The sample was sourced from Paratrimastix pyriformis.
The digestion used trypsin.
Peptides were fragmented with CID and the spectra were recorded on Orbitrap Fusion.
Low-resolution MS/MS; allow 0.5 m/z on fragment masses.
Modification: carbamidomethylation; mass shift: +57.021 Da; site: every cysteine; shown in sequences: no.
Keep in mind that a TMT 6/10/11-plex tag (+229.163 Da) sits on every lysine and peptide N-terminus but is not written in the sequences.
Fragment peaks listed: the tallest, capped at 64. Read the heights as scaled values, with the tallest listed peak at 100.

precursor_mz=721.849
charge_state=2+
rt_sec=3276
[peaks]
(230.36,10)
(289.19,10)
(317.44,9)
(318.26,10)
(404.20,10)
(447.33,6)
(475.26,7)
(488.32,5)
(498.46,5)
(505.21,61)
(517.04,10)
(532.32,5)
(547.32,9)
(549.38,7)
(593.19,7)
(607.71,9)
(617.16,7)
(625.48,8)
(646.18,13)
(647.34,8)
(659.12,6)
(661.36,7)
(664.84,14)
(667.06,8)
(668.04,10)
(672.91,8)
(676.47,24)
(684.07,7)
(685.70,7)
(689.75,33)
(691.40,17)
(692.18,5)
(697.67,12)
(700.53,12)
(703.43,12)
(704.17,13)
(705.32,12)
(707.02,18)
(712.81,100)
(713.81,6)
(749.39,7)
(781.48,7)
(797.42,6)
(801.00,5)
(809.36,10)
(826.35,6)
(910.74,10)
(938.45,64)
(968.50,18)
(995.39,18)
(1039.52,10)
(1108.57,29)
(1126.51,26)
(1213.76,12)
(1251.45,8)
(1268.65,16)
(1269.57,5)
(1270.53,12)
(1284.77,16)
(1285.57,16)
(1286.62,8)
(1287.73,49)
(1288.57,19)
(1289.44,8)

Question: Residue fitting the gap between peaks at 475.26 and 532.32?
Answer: Subtraction gives 57.06, which matches the residue mass of glycine (G) (57.02).

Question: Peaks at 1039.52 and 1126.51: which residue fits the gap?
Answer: The two peaks differ by 86.99; this matches serine (S), residue mass 87.03.

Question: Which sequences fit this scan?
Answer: SSAGNYEGLCR (prob. 99%)

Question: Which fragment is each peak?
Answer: 289.19 -> a1; 404.20 -> b2; 447.33 -> a3; 475.26 -> b3; 488.32 -> y4-NH3; 505.21 -> y4; 532.32 -> b4; 617.16 -> y5-NH3; 646.18 -> b5; 712.81 -> p-H2O 2+; 781.48 -> a6; 797.42 -> y6; 809.36 -> b6; 938.45 -> b7; 968.50 -> y8; 995.39 -> b8; 1039.52 -> y9; 1108.57 -> b9; 1126.51 -> y10; 1251.45 -> b10-NH3; 1268.65 -> b10; 1269.57 -> b10 13C

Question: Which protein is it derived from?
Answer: Coatomer subunit beta (PAPYR_10406, A0ABQ8U621), residues 72 to 82.